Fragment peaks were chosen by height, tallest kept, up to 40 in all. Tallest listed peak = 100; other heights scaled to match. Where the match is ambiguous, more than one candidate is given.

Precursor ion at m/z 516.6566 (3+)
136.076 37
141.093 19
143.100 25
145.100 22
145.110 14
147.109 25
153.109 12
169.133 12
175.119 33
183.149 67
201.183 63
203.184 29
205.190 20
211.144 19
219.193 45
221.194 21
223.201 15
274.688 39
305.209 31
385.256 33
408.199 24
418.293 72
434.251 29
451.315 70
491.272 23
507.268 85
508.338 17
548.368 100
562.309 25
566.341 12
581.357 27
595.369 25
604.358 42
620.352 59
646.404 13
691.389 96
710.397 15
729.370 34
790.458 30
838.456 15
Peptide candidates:
* [+304.2054]-SDIAVPIPK[+304.2054] 99%
PTMs: an iTRAQ 8-plex tag on the N-terminus and an iTRAQ 8-plex tag on K9 | Elemental formula: C57[13C]14H122N16[15N]2O19 | Calculated mass: 1546.9544 Da | Precursor error: -4.1 ppm | Share of listed intensity explained: 37% | Backbone bonds with an ion: 6 of 8 | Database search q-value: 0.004 | Protein: Quinone oxidoreductase (CRYZ, Q08257) | Location: 26-34 | Taxon: Homo sapiens | Observed mass: 1546.948 Da | Residues the ladder does not order: S1-D2, P6-I7
Ion assignments:
ion	m/z
y_2	548.368
b_4	691.389
b_2	507.268
y_1	451.315
b_3	620.352
y_2^2	274.688
tag ion	305.209
b_5	790.458

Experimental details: Taxonomy: Homo sapiens. Conditions of this sample: material: uterosacral ligament connective tissue. Proteolysis: trypsin. Instrument of acquisition: Q Exactive.